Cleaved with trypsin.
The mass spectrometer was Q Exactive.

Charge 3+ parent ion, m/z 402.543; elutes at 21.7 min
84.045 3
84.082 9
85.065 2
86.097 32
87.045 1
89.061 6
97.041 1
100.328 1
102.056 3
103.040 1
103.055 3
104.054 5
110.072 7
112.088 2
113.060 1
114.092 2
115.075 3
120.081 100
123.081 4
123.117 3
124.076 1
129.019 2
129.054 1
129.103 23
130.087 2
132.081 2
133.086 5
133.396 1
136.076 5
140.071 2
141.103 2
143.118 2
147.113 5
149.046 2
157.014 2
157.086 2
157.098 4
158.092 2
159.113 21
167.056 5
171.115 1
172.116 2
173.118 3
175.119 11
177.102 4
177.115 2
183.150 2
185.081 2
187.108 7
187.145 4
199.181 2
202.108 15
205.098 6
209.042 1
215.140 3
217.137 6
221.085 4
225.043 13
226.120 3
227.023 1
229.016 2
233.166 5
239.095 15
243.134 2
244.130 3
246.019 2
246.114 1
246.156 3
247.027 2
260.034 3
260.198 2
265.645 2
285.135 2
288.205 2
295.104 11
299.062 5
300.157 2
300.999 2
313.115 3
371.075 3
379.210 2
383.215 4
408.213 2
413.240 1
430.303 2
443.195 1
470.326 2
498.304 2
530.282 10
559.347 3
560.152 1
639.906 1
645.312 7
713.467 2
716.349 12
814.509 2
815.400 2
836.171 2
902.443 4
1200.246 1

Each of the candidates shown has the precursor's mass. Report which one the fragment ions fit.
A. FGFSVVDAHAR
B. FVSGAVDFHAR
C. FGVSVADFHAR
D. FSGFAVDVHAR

C (FGVSVADFHAR).

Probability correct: 0.99
Identified fragments:
175.119  y1 +R
246.156  y2 +A
383.215  y3 +H
530.282  y4 +F
265.645  y4(2+)
645.312  y5 +D
716.349  y6 +A
408.213  y7(2+) +V
902.443  y8 +S
205.098  b2 +FG
158.092  y1-NH3
177.102  a2
226.120  GVS-H2O internal
244.130  GVS internal
110.072  imm. H
112.088  imm. R-NH3
120.081  imm. F